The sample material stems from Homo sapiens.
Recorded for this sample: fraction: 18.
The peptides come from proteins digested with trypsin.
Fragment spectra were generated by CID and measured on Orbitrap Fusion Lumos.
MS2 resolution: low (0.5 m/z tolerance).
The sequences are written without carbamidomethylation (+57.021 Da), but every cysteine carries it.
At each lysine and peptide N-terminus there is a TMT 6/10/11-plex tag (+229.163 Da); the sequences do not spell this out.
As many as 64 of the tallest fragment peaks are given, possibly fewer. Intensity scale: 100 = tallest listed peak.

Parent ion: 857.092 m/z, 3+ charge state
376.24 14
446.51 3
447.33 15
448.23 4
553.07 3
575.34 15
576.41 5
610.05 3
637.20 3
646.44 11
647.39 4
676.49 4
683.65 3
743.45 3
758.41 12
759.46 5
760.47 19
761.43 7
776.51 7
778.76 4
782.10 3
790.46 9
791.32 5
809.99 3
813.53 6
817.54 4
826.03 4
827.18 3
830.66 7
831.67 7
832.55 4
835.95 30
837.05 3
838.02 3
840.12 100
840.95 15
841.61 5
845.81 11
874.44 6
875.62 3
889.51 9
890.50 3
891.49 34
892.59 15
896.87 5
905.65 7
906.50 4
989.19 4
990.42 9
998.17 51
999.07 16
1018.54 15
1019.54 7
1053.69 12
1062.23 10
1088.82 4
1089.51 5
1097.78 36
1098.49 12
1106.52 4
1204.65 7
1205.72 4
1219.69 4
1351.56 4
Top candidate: SVNEVMEWM[Oxidation]NNVMNAQAK (confident)
Modified residues: oxidation on M9
Chemical formula: C103[13C]8H179N27[15N]2O34S3
Monoisotopic mass: 2568.2540 Da
Matched intensity: 69%
Protein: Heat shock protein 105 kDa (HSPH1, Q92598)
Organism: Homo sapiens
Precursor neutral mass: 2568.254 Da
Matched peaks: 840.12 = b12^2, 998.17 = b15^2, 1097.78 = b17^2, 891.49 = y6, 760.47 = y5, 1018.54 = b7, 575.34 = y3, 892.59 = y6 iso1, 447.33 = y2, 376.24 = y1, 758.41 = b5, 646.44 = y4, 1062.23 = b16^2, 990.42 = y7 or a7, 790.46 = b11^2, 889.51 = b6, 776.51 = y11^2, 1204.65 = b8, 1019.54 = b7 iso1, 761.43 = y5 iso1, 874.44 = y6-17, 576.41 = y3 iso1, 759.46 = b5 iso1, 1351.56 = b9, 676.49 = b9^2, 448.23 = y2 iso1, 1205.72 = b8 iso1, 647.39 = y4 iso1, 875.62 = y6-17 iso1, 890.50 = b6 iso1, 743.45 = y5-17, 610.05 = y9^2